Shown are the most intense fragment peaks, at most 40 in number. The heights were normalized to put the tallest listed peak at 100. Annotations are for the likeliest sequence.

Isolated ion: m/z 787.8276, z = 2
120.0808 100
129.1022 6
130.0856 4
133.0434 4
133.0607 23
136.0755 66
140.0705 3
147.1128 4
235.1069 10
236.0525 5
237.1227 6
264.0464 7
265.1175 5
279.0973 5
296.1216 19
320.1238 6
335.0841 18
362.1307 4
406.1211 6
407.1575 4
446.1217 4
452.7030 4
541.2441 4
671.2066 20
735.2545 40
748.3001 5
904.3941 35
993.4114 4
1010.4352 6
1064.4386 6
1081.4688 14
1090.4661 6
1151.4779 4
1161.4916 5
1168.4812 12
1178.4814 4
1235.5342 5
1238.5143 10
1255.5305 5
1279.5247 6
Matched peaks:
m/z 133.0607: y1 +N
m/z 296.1216: y2 +Y
m/z 1010.4352: y8
m/z 1081.4688: y9 +A
m/z 541.2441: y9 2+
m/z 1168.4812: y10 +S
m/z 1255.5305: y11 +S
m/z 320.1238: b3 +GDF
m/z 407.1575: b4 +S
m/z 1064.4386: b10
m/z 1178.4814: b11 +N
m/z 1279.5247: b12 +T
m/z 279.0973: y2-NH3
m/z 993.4114: y8-NH3
m/z 1151.4779: y10-NH3
m/z 1238.5143: y11-NH3
m/z 235.1069: internal FS
m/z 237.1227: internal TY-CO
m/z 265.1175: internal TY
m/z 120.0808: immonium F
m/z 136.0755: immonium Y
Best candidate: GDFSSANNRDNTYN, 99%
Modified residues: none
Elemental formula: C63H91N21O27
Monoisotopic mass: 1573.6393 Da
Mass error: +0.8 ppm
Cleavages seen: 8 of 13
Protein match: Fibrinogen alpha chain (FGA, P02671)
Position in protein: 115-128
Cleavage: one end was not made by the enzyme
Stretches of unproven order: G1-F3, N7-D10

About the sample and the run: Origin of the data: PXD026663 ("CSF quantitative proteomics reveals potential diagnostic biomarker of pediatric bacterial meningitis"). Taxonomy: Homo sapiens. Conditions of this sample: material: cerebrospinal fluid. Cleaved with trypsin. Measurements were performed with Q Exactive as the instrument. Peaks come from MaxQuant's processed lists, in which most multiply charged fragments are given as 1+.